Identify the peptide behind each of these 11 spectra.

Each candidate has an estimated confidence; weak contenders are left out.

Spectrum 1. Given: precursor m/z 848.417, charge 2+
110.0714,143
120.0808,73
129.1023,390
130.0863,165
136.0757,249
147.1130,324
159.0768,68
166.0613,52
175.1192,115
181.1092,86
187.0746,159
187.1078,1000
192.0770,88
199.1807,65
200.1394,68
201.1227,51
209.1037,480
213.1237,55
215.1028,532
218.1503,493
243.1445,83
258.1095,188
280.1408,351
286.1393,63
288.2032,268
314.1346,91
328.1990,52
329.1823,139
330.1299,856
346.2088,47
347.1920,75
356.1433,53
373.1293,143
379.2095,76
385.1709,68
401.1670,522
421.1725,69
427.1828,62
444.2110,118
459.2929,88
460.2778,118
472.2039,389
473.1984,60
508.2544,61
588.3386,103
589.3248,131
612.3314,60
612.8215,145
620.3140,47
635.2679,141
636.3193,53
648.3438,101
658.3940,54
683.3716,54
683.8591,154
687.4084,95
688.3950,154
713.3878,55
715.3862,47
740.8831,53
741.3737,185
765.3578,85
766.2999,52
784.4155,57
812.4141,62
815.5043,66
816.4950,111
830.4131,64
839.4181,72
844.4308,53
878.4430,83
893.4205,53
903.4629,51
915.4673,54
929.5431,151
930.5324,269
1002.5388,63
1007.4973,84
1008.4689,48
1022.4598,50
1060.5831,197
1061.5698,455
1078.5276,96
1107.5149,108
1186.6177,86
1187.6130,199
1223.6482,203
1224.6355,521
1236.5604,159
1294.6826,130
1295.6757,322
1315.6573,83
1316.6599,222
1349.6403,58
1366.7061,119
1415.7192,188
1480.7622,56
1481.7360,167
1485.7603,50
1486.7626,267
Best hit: DVDAAYMNKVELEAK
P(correct): 99%
Next best: -
Backbone bonds with an ion: 13 of 14
Precursor neutral mass: 1694.819 Da
Fragment assignments: y(1) = 147.1130, y(2) = 218.1503, y(3) = 347.1920, y(4) = 460.2778, y(5) = 589.3248, y(6) = 688.3950, y(7) = 816.4950, y(8) = 930.5324, y(9) = 1061.5698, y(10) = 1224.6355, y(10) 2+ = 612.8215, y(11) = 1295.6757, y(11) 2+ = 648.3438, y(12) = 1366.7061, y(12) 2+ = 683.8591, y(13) = 1481.7360, y(13) 2+ = 741.3737, b(2) = 215.1028, b(3) = 330.1299, b(4) = 401.1670, b(5) = 472.2039, b(6) = 635.2679, b(7) = 766.2999, b(10) = 1107.5149, b(11) = 1236.5604, b(12) = 1349.6403, y(1)-H2O = 129.1023, y(1)-NH3 = 130.0863, y(2)-H2O = 200.1394, y(2)-NH3 = 201.1227, y(3)-H2O = 329.1823, a(2) = 187.1078, a(5) = 444.2110, precursor-H2O 2+ = 839.4181, int. NK = 243.1445, int. DAA = 258.1095, int. VDA = 286.1393, int. DAAY = 421.1725, imm. Y = 136.0757

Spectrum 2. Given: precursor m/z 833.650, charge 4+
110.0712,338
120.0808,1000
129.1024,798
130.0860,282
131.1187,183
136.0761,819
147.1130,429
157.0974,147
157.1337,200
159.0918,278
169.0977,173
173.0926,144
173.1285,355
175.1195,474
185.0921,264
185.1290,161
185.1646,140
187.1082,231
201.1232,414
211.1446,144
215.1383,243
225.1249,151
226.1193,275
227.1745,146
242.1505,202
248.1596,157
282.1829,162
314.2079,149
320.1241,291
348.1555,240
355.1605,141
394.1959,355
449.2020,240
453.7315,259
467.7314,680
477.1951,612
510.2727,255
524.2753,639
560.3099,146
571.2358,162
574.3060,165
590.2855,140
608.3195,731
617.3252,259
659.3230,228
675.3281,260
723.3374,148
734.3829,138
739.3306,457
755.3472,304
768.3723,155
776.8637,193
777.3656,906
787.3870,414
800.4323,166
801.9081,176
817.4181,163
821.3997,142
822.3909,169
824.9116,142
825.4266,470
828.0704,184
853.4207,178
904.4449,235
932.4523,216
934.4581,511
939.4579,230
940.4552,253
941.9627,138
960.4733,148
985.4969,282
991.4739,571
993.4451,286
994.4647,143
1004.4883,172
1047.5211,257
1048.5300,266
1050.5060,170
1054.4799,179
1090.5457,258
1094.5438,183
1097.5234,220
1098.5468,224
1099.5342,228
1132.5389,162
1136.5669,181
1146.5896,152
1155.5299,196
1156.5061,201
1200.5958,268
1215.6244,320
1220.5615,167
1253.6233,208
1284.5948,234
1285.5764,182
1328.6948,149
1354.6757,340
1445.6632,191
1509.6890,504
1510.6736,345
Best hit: GHDHVLQFLVSIPSYEPQETDSLSQM(+15.99)ETK
P(correct): 99%
Next best: -
Backbone bonds with an ion: 15 of 28
Precursor neutral mass: 3330.571 Da
Fragment assignments: y(1) = 147.1130, y(2) = 248.1596, y(6) = 739.3306, y(8) = 939.4579, y(9) = 1054.4799, y(10) = 1155.5299, y(13) = 1509.6890, y(13) 2+ = 755.3472, y(17) 2+ = 993.4451, b(6) = 659.3230, b(7) = 787.3870, b(7) 2+ = 394.1959, b(8) = 934.4581, b(8) 2+ = 467.7314, b(9) = 1047.5211, b(9) 2+ = 524.2753, b(10) = 1146.5896, b(11) 2+ = 617.3252, b(16) 3+ = 608.3195, b(17) 2+ = 960.4733, y(1)-H2O = 129.1024, y(1)-NH3 = 130.0860, y(11)-CH4SO = 1220.5615, b(11)-H2O = 1215.6244, b(12)-H2O = 1328.6948, int. PSY = 348.1555, int. EPQ = 355.1605, int. PQETD = 571.2358, imm. H = 110.0712, imm. F = 120.0808, imm. Y = 136.0761, y(8) 13C = 940.4552, b(9) 13C = 1048.5300

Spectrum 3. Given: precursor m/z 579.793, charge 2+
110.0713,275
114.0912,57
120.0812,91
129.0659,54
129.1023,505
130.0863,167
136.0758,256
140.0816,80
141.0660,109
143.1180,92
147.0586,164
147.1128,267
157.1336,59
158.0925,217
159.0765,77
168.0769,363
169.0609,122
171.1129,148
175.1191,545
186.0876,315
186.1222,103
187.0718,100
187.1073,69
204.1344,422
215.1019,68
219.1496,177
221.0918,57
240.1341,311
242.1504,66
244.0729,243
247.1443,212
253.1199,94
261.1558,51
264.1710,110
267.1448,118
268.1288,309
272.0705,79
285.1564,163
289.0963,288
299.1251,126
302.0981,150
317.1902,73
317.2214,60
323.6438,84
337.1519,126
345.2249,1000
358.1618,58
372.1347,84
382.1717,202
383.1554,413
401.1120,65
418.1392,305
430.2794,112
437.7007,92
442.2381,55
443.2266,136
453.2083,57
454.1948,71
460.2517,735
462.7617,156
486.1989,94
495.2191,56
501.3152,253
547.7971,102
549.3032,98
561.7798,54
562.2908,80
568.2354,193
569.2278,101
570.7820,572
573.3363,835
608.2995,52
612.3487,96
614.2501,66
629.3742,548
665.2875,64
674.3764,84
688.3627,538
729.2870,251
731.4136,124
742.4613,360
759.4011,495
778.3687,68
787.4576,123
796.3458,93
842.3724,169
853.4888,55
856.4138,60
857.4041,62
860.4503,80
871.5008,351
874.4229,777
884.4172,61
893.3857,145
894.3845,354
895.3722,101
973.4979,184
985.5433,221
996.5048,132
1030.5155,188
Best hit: M(+15.99)SHLEDILGK
P(correct): 90%
Next best: -
Backbone bonds with an ion: 7 of 9
Precursor neutral mass: 1157.571 Da
Fragment assignments: y(1) = 147.1128, y(2) = 204.1344, y(3) = 317.2214, y(6) = 674.3764, y(7) = 787.4576, y(8) 2+ = 462.7617, b(3) = 372.1347, b(6) = 729.2870, b(7) = 842.3724, y(1)-H2O = 129.1023, y(1)-NH3 = 130.0863, y(2)-H2O = 186.1222, y(2)-NH3 = 187.1073, b(6)-CH4SO = 665.2875, b(7)-CH4SO = 778.3687, precursor-CH4SO 2+ = 547.7971, imm. H = 110.0713

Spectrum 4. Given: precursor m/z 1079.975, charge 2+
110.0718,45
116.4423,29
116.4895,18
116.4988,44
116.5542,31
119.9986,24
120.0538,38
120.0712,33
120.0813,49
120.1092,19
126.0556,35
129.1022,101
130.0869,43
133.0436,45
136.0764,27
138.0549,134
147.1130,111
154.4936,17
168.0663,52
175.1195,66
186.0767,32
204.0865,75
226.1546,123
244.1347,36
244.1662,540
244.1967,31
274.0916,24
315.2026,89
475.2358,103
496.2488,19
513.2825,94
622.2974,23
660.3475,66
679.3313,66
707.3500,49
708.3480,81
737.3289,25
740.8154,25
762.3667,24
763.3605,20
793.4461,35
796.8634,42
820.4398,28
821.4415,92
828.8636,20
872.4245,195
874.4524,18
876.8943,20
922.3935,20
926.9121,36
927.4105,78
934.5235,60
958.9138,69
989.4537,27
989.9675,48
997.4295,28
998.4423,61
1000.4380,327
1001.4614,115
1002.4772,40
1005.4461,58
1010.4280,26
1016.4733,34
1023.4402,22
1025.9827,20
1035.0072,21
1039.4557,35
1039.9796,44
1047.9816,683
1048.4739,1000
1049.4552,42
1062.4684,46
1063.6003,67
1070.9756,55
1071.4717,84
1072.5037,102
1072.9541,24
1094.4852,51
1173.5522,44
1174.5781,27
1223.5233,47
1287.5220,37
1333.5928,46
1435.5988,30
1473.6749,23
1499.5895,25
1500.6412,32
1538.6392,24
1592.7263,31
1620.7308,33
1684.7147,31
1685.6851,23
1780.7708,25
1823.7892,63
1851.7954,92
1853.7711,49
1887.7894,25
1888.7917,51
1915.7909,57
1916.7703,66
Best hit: IENRFPDEATC(+57.02)M(+15.99)GFC(+57.02)APK
P(correct): 99%
Next best: -
Backbone bonds with an ion: 15 of 17
Precursor neutral mass: 2157.935 Da
Fragment assignments: y(1) = 147.1130, y(2) = 244.1662, y(3) = 315.2026, y(4) = 475.2358, y(5) = 622.2974, y(6) = 679.3313, y(11) = 1287.5220, y(13) = 1499.5895, y(16) 2+ = 958.9138, y(17) 2+ = 1023.4402, b(4) = 513.2825, b(5) = 660.3475, b(7) = 872.4245, b(8) = 1001.4614, b(9) = 1072.5037, b(10) = 1173.5522, b(11) = 1333.5928, b(12) 2+ = 740.8154, b(14) = 1684.7147, b(16) = 1915.7909, y(1)-H2O = 129.1022, y(1)-NH3 = 130.0869, y(2)-H2O = 226.1546, y(7)-CH4SO = 762.3667, y(8)-CH4SO = 922.3935, y(10)-CH4SO = 1094.4852, y(11)-CH4SO = 1223.5233, y(13)-CH4SO = 1435.5988, y(16)-CH4SO 2+ = 926.9121, b(4)-NH3 = 496.2488, b(16)-CH4SO = 1851.7954, a(16) = 1887.7894, precursor-CH4SO 2+ = 1047.9816, precursor-H2O 2+ = 1070.9756, precursor-NH3 2+ = 1071.4717, imm. F = 120.0813, imm. C(cam) = 133.0436, y(16)-CH4SO 2+ 13C = 927.4105, precursor-CH4SO 2+ 13C = 1048.4739, a(16) 13C = 1888.7917

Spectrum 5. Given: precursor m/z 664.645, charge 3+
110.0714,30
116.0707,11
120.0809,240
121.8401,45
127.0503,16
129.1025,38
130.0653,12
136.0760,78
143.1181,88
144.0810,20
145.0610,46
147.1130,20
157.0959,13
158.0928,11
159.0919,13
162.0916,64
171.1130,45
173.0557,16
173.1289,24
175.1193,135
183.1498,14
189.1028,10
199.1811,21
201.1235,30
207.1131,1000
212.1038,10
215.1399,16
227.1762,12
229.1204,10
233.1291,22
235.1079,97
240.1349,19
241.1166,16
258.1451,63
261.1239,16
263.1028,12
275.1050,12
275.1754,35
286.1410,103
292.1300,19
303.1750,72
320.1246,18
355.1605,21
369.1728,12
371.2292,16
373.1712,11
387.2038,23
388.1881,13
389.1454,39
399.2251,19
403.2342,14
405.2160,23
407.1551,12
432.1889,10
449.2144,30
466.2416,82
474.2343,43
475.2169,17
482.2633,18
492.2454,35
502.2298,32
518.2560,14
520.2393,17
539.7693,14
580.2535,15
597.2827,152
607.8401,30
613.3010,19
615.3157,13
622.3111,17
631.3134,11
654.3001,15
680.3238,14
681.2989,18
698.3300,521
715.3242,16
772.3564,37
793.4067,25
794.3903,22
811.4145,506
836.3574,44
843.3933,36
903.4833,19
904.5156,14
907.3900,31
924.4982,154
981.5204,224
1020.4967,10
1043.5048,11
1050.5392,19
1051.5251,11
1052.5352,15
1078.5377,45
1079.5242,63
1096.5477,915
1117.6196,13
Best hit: GISPYFGYSIAGNM(+15.99)DLDR
P(correct): 90%
Next best: -
Backbone bonds with an ion: 8 of 17
Precursor neutral mass: 1990.913 Da
Fragment assignments: y(1) = 175.1193, y(3) = 403.2342, y(7) = 836.3574, y(8) = 907.3900, y(9) = 1020.4967, b(2) = 171.1130, b(3) = 258.1451, b(5) = 518.2560, y(1)-NH3 = 158.0928, y(7)-CH4SO = 772.3564, y(8)-CH4SO = 843.3933, y(9)-NH3 2+ = 502.2298, b(3)-H2O = 240.1349, a(2) = 143.1181, imm. F = 120.0809, imm. Y = 136.0760

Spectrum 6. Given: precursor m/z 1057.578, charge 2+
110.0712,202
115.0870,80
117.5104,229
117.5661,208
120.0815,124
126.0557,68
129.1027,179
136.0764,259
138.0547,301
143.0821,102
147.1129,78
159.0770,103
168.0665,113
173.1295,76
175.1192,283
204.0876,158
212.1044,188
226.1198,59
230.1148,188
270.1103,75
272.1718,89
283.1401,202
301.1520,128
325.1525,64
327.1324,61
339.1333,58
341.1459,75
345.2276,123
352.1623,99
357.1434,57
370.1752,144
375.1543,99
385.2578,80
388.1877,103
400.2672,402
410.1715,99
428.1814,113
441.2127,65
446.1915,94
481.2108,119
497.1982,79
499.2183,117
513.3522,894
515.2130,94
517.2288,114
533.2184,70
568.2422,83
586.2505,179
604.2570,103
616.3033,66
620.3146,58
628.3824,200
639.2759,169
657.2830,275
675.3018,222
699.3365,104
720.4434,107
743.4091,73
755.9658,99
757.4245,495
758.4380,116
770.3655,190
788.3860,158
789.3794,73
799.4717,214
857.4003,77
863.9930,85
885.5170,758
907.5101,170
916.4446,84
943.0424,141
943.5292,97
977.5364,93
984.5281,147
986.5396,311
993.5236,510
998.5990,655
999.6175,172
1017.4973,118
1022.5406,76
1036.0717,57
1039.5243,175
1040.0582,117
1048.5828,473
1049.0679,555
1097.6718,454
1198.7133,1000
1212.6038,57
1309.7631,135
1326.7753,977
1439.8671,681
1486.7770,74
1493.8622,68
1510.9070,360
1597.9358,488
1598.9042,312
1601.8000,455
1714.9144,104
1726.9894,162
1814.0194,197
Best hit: AASASESALQTVIKEDLPRK
P(correct): 99%
Next best: -
Backbone bonds with an ion: 17 of 19
Precursor neutral mass: 2113.141 Da
Fragment assignments: y(1) = 147.1129, y(3) = 400.2672, y(4) = 513.3522, y(5) = 628.3824, y(6) = 757.4245, y(7) = 885.5170, y(8) = 998.5990, y(9) = 1097.6718, y(10) = 1198.7133, y(11) = 1326.7753, y(12) = 1439.8671, y(12) 2+ = 720.4434, y(13) = 1510.9070, y(13) 2+ = 755.9658, y(14) = 1597.9358, y(14) 2+ = 799.4717, y(15) = 1726.9894, y(15) 2+ = 863.9930, y(16) = 1814.0194, y(16) 2+ = 907.5101, y(17) 2+ = 943.0424, y(18) 2+ = 986.5396, b(2) = 143.0821, b(3) = 230.1148, b(4) = 301.1520, b(5) = 388.1877, b(6) = 517.2288, b(7) = 604.2570, b(8) = 675.3018, b(9) = 788.3860, b(10) = 916.4446, b(11) = 1017.4973, b(15) = 1486.7770, b(16) = 1601.8000, b(17) = 1714.9144, b(19) 2+ = 984.5281, y(1)-H2O = 129.1027, y(11)-NH3 = 1309.7631, y(13)-NH3 = 1493.8622, y(18)-H2O 2+ = 977.5364, b(3)-H2O = 212.1044, b(4)-H2O = 283.1401, b(5)-H2O = 370.1752, b(6)-H2O = 499.2183, b(7)-H2O = 586.2505, b(8)-H2O = 657.2830, b(9)-H2O = 770.3655, b(13)-NH3 = 1212.6038, a(2) = 115.0870, precursor-H2O 2+ = 1048.5828, precursor-NH3 2+ = 1049.0679, int. AS = 159.0770, int. SASE = 375.1543

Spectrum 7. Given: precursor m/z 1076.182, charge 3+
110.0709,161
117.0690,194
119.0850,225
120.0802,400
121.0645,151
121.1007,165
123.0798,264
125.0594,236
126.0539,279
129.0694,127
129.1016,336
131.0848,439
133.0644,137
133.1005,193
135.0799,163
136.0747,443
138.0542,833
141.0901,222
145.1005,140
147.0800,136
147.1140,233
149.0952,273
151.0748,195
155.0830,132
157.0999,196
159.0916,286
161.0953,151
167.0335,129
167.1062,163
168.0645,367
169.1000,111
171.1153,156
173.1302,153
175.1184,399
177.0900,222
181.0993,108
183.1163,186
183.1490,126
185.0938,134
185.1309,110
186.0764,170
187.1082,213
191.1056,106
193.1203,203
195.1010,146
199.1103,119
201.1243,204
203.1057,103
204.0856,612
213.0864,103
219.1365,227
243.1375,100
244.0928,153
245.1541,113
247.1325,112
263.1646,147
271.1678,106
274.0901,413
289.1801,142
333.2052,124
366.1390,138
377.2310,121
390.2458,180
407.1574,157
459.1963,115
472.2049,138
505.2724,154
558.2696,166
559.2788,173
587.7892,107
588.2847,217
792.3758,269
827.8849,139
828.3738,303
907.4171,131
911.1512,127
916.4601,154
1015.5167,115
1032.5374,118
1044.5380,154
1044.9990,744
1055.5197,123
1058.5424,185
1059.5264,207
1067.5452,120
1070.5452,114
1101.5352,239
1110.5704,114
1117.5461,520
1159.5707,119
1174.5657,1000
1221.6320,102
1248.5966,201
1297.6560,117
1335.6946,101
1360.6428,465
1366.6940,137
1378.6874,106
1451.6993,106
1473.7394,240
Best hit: FSSHVSGTLGQFYQDVLWGPLDTADDSKR
P(correct): 90%
Next best: -
Backbone bonds with an ion: 15 of 28
Precursor neutral mass: 3225.524 Da
Fragment assignments: y(1) = 175.1184, y(3) = 390.2458, y(4) = 505.2724, y(7) = 792.3758, y(8) = 907.4171, y(10) = 1117.5461, y(10) 2+ = 559.2788, y(11) = 1174.5657, y(11) 2+ = 587.7892, y(12) = 1360.6428, y(13) = 1473.7394, b(4) = 459.1963, b(5) = 558.2696, b(9) = 916.4601, b(11) = 1101.5352, b(12) = 1248.5966, b(15) 2+ = 827.8849, b(19) 2+ = 1055.5197, int. YQD = 407.1574, imm. H = 110.0709, imm. F = 120.0802, imm. Y = 136.0747, imm. W = 159.0916

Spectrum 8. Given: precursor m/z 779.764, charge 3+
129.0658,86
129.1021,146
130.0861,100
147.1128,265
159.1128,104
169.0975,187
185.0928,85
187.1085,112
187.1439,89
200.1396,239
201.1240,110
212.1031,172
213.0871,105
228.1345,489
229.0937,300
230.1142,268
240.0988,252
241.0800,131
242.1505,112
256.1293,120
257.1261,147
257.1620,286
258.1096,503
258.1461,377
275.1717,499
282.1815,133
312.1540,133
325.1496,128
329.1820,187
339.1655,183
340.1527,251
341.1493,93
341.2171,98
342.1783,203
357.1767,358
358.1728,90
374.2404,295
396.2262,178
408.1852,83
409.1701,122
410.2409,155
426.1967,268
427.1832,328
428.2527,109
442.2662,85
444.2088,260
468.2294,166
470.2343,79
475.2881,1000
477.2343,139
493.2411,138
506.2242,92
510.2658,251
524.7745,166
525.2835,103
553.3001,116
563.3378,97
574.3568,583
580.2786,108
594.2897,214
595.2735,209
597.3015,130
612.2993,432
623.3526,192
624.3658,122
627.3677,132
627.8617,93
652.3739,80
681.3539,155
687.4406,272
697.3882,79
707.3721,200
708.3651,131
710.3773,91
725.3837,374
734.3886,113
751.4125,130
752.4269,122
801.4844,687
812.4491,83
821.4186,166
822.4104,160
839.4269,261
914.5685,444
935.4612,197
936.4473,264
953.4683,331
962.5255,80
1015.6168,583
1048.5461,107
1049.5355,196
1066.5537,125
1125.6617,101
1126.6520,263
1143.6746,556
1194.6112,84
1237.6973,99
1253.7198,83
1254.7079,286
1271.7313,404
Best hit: QEVSPALNNLQQTLNIVTVQK
P(correct): 99%
Next best: -
Backbone bonds with an ion: 18 of 20
Precursor neutral mass: 2336.270 Da
Fragment assignments: y(1) = 147.1128, y(2) = 275.1717, y(3) = 374.2404, y(4) = 475.2881, y(5) = 574.3568, y(6) = 687.4406, y(7) = 801.4844, y(8) = 914.5685, y(9) = 1015.6168, y(10) = 1143.6746, y(11) = 1271.7313, b(2) = 258.1096, b(3) = 357.1767, b(4) = 444.2088, b(6) = 612.2993, b(7) = 725.3837, b(8) = 839.4269, b(9) = 953.4683, b(10) = 1066.5537, b(11) = 1194.6112, y(1)-H2O = 129.1021, y(1)-NH3 = 130.0861, y(2)-H2O = 257.1620, y(2)-NH3 = 258.1461, y(10)-H2O = 1125.6617, y(10)-NH3 = 1126.6520, y(10)-H2O 2+ = 563.3378, y(11)-H2O = 1253.7198, y(11)-NH3 = 1254.7079, y(11)-H2O 2+ = 627.3677, y(11)-NH3 2+ = 627.8617, b(2)-H2O = 240.0988, b(2)-NH3 = 241.0800, b(3)-H2O = 339.1655, b(3)-NH3 = 340.1527, b(4)-H2O = 426.1967, b(4)-NH3 = 427.1832, b(6)-H2O = 594.2897, b(6)-NH3 = 595.2735, b(7)-H2O = 707.3721, b(8)-H2O = 821.4186, b(9)-H2O = 935.4612, b(9)-NH3 = 936.4473, b(10)-H2O = 1048.5461, b(10)-NH3 = 1049.5355, a(2) = 230.1142, a(3) = 329.1820, a(7) = 697.3882, int. VS-CO = 159.1128, int. PA = 169.0975, int. SP = 185.0928, int. VS = 187.1085, int. LN-CO = 200.1396, int. VT = 201.1240, int. LN = 228.1345, int. NN = 229.0937, int. LQ = 242.1505, int. SPA = 256.1293, int. QQ = 257.1261, int. PAL = 282.1815, int. LNI = 341.2171, int. LNN = 342.1783, int. QQT = 358.1728, int. PALN = 396.2262, int. NIVT = 428.2527, int. TLNI = 442.2662, int. NNLQ = 470.2343, int. PALNN = 510.2658, int. PALNNL = 623.3526

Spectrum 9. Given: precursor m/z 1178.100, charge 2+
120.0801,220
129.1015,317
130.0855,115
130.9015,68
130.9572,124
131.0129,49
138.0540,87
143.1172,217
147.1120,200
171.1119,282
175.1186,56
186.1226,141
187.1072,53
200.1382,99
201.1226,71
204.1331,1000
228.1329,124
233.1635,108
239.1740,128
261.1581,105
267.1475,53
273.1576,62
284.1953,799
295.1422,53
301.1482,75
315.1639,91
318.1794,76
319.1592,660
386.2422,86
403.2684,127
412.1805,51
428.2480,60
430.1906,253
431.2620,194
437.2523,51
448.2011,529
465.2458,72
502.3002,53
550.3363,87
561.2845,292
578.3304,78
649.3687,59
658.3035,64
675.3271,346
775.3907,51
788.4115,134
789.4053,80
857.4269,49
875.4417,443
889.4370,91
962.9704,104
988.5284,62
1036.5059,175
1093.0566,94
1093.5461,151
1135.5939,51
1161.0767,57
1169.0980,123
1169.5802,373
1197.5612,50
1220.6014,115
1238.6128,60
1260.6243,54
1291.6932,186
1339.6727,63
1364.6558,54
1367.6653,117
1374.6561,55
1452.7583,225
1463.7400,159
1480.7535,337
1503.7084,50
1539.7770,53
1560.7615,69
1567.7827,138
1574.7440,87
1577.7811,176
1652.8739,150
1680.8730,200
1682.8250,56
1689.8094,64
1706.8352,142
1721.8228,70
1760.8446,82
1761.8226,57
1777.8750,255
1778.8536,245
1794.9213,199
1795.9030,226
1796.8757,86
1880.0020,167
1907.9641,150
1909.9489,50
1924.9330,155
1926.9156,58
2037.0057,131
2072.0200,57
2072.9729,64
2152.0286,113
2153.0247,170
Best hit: GLLFFAENGDRFISLNIEDGK
P(correct): 99%
Next best: -
Backbone bonds with an ion: 18 of 20
Precursor neutral mass: 2354.185 Da
Fragment assignments: y(1) = 147.1120, y(2) = 204.1331, y(3) = 319.1592, y(4) = 448.2011, y(5) = 561.2845, y(6) = 675.3271, y(7) = 788.4115, y(8) = 875.4417, y(9) = 988.5284, y(10) = 1135.5939, y(11) = 1291.6932, y(13) = 1463.7400, y(14) = 1577.7811, y(15) = 1706.8352, y(16) = 1777.8750, y(16) 2+ = 889.4370, y(17) = 1924.9330, y(17) 2+ = 962.9704, y(18) 2+ = 1036.5059, b(2) = 171.1119, b(3) = 284.1953, b(4) = 431.2620, b(5) = 578.3304, b(6) = 649.3687, b(11) = 1220.6014, b(12) = 1367.6653, b(13) = 1480.7535, b(14) = 1567.7827, b(15) = 1680.8730, b(16) = 1794.9213, y(1)-H2O = 129.1015, y(1)-NH3 = 130.0855, y(2)-H2O = 186.1226, y(2)-NH3 = 187.1072, y(3)-H2O = 301.1482, y(4)-H2O = 430.1906, y(6)-NH3 = 658.3035, y(8)-H2O = 857.4269, y(14)-NH3 = 1560.7615, y(15)-NH3 = 1689.8094, y(16)-NH3 = 1760.8446, b(14)-H2O 2+ = 775.3907, a(2) = 143.1172, a(4) = 403.2684, a(5) = 550.3363, a(12) = 1339.6727, a(13) = 1452.7583, a(15) = 1652.8739, precursor-H2O 2+ = 1169.0980, precursor-NH3 2+ = 1169.5802, int. LN-CO = 200.1382, int. IS = 201.1226, int. LN = 228.1329, int. LF-CO = 233.1635, int. LF = 261.1581, int. FF-CO = 267.1475, int. FF = 295.1422, int. SLN = 315.1639, int. ISLN = 428.2480, imm. F = 120.0801

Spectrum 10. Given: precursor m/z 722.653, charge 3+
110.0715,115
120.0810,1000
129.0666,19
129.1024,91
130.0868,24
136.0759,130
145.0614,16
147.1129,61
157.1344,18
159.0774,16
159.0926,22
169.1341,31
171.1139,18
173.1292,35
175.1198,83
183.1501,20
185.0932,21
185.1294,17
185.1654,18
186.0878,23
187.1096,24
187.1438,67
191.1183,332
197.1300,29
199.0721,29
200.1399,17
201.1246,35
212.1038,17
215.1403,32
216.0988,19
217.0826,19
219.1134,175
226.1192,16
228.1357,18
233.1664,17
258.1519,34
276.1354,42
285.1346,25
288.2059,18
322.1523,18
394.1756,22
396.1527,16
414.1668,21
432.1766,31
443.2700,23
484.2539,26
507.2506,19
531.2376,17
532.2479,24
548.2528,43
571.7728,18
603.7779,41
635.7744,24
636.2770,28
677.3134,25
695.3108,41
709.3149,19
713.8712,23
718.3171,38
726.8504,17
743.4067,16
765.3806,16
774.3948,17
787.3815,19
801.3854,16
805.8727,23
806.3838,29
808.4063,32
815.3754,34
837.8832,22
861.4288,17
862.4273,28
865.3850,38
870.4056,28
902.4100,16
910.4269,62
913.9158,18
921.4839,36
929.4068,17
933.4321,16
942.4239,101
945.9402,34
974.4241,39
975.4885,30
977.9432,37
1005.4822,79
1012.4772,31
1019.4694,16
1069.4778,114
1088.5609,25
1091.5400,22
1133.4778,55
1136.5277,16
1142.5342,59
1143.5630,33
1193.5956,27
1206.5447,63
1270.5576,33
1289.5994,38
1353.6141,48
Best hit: FAGSESAVFHGFFSM(+15.99)PEM(+15.99)R
P(correct): 99%
Next best: -
Backbone bonds with an ion: 11 of 18
Precursor neutral mass: 2164.937 Da
Fragment assignments: y(1) = 175.1198, y(2) = 322.1523, y(4) = 548.2528, y(7) = 929.4068, y(9) = 1133.4778, y(10) = 1270.5576, y(10) 2+ = 635.7744, y(11) 2+ = 709.3149, y(14) 2+ = 837.8832, y(15) 2+ = 902.4100, y(17) 2+ = 974.4241, b(2) = 219.1134, b(3) = 276.1354, y(4)-CH4SO = 484.2539, y(9)-CH4SO = 1069.4778, y(10)-CH4SO = 1206.5447, y(10)-CH4SO 2+ = 603.7779, y(11)-CH4SO = 1353.6141, y(11)-CH4SO 2+ = 677.3134, y(15)-CH4SO 2+ = 870.4056, y(17)-CH4SO 2+ = 942.4239, b(17)-H2O 2+ = 913.9158, a(2) = 191.1183, int. AG = 129.0666, int. GS = 145.0614, int. SA = 159.0774, int. AV = 171.1139, int. SE-H2O = 199.0721, int. AGS = 216.0988, int. SE = 217.0826, int. FH = 285.1346, imm. H = 110.0715, imm. F = 120.0810, y(10) 2+ 13C = 636.2770

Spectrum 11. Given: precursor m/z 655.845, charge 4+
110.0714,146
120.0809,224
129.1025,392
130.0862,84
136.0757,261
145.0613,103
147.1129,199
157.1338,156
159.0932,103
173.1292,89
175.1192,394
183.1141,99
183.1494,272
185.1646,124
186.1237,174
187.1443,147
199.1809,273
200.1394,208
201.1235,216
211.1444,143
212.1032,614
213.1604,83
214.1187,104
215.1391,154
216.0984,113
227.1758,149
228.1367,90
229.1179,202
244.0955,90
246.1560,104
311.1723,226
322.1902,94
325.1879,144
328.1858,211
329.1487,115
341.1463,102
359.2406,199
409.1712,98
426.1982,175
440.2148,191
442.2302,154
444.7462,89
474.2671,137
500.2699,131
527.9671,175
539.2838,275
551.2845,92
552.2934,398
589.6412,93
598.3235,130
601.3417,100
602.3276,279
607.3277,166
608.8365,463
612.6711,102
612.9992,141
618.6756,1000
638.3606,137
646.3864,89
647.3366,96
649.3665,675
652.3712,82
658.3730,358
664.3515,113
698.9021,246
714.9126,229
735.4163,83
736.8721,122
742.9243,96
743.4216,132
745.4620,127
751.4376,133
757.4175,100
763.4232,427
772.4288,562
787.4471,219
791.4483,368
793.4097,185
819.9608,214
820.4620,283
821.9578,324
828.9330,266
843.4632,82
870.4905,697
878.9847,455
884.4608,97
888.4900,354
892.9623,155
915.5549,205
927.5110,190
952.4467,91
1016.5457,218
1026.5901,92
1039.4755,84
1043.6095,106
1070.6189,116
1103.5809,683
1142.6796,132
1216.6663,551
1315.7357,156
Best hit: ALHEGVGSGSGSPDGAVVQGLVEKLEK
P(correct): 90%
Next best: -
Backbone bonds with an ion: 11 of 26
Precursor neutral mass: 2619.351 Da
Fragment assignments: y(1) = 147.1129, y(5) = 646.3864, y(8) = 915.5549, y(9) = 1043.6095, y(10) = 1142.6796, y(14) 2+ = 742.9243, y(15) 2+ = 791.4483, y(15) 3+ = 527.9671, b(3) = 322.1902, b(6) = 607.3277, b(7) = 664.3515, b(11) = 952.4467, b(12) = 1039.4755, y(1)-H2O = 129.1025, y(1)-NH3 = 130.0862, y(9)-NH3 = 1026.5901, a(2) = 157.1338, imm. H = 110.0714, y(14) 2+ 13C = 743.4216

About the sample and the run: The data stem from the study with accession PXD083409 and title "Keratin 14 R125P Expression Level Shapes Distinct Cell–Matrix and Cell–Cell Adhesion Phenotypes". The specimen is from Homo sapiens. The study asks how the expression level of the dominant keratin 14 R125P mutation, which causes epidermolysis bullosa simplex, reshapes the adhesome and matrisome. Integrin adhesion complexes were isolated from isogenic human keratinocyte lines expressing defined ratios of wild-type and mutant K14 and quantified by label-free spectral-count proteomics. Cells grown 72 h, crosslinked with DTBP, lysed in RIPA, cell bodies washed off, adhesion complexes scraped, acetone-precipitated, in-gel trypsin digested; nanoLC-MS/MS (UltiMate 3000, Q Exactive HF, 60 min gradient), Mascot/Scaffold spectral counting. The digestion used trypsin. Instrument for these spectra: Q Exactive HF.